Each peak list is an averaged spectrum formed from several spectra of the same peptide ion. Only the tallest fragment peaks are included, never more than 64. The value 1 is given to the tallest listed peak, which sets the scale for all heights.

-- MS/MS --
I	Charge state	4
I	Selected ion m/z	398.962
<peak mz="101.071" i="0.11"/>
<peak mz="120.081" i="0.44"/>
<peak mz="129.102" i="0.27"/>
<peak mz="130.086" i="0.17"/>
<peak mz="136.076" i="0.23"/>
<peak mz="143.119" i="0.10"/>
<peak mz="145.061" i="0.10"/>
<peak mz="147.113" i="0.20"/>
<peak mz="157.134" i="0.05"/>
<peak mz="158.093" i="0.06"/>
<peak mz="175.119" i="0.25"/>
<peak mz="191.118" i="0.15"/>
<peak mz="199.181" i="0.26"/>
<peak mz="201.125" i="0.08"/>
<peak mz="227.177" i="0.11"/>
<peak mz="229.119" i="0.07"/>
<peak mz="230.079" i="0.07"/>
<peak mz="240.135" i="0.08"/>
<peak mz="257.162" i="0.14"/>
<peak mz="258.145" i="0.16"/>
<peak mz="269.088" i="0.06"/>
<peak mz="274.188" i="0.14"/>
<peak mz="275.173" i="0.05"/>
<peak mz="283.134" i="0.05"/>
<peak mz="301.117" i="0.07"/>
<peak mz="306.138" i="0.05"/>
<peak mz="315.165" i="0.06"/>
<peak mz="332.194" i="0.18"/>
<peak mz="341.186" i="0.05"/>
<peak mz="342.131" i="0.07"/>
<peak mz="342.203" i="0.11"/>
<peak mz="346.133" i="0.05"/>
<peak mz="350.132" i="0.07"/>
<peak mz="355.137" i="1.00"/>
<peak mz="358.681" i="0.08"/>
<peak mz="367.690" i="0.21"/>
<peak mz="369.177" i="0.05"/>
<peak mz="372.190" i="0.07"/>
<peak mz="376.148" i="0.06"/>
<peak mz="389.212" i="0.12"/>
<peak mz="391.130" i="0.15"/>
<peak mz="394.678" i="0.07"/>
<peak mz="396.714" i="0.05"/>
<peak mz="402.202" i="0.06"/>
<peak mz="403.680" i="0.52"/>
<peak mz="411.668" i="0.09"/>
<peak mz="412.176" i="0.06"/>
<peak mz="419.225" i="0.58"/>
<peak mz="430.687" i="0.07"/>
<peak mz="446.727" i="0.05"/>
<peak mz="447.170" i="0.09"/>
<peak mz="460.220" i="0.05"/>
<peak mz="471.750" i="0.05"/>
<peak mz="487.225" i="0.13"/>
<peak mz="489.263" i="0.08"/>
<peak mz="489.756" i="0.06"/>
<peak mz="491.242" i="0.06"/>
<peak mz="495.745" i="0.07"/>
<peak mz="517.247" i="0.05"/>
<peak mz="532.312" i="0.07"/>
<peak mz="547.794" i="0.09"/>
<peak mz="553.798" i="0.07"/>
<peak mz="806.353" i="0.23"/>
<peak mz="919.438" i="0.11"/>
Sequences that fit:
#1 LLDNAAADLAAISGQK plus a sodium ion in place of a proton (+21.982 Da), site not determined [99%]
Marked peaks:
419.225 → y4+
129.102 → y1-H2O+
199.181 → a2+
806.353 → b8+
147.113 → y1+
332.194 → y3+
130.086 → y1-NH3+
258.145 → y2-NH3+
257.162 → y2-H2O+
101.071 → imm Q
227.177 → b2+
342.203 → b3+
919.438 → b9+
489.263 → y10-H2O++
532.312 → y5+
301.117 → internal-DNA
489.756 → y10-NH3++
402.202 → y4-NH3+
315.165 → y3-NH3+
275.173 → y2+

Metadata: The sample analysed here came from Escherichia coli. Note that fragmentation was by HCD.